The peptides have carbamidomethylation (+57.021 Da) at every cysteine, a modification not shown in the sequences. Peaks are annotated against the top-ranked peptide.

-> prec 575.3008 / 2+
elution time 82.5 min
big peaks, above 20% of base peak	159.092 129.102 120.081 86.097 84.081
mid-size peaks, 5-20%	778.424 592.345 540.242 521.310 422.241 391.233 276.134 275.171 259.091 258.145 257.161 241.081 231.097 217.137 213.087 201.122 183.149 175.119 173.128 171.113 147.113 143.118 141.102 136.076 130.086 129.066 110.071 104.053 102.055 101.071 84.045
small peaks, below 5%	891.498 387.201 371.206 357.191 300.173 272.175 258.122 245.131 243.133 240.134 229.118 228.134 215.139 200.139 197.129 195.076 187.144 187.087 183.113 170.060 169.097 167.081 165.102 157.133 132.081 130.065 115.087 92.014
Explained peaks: 147.113: y1 +K; 275.171: y2 +Q; 422.241: y3 +F; 521.310: y4 +V; 592.345: y5 +A; 778.424: y6 +W; 891.498: y7 +L; 259.091: b2 +EE; 129.102: y1-H2O; 130.086: y1-NH3; 257.161: y2-H2O; 258.145: y2-NH3; 241.081: b2-H2O; 540.242: b4-H2O; 102.055: a1; 231.097: a2; 143.118: int. AV-CO; 171.113: int. AV; 215.139: int. EL-CO; 243.133: int. EL; 258.122: int. WA; 272.175: int. LW-CO; 276.134: int. FQ; 300.173: int. LW; 357.191: int. WAV; 371.206: int. LWA; 84.045: E-H2O immonium; 84.081: K-NH3 immonium; 86.097: L/I immonium; 101.071: Q immonium; 120.081: F immonium; 159.092: W immonium
ID: EELWAVFQK [confident]
Mods: none
Theoretical neutral mass: 1148.5866 Da
Precursor mass error: +0.4 ppm
Intensity explained: 73%
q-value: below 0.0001
From protein: glycine--tRNA ligase (PANT1444_LOCUS16944, A0A7S0HU55)
Organism: Phaeocystis antarctica
Order not fixed by the main ion series: none

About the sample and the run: Origin (species): Phaeocystis antarctica. Cleavage enzyme: trypsin. MS used: Q Exactive.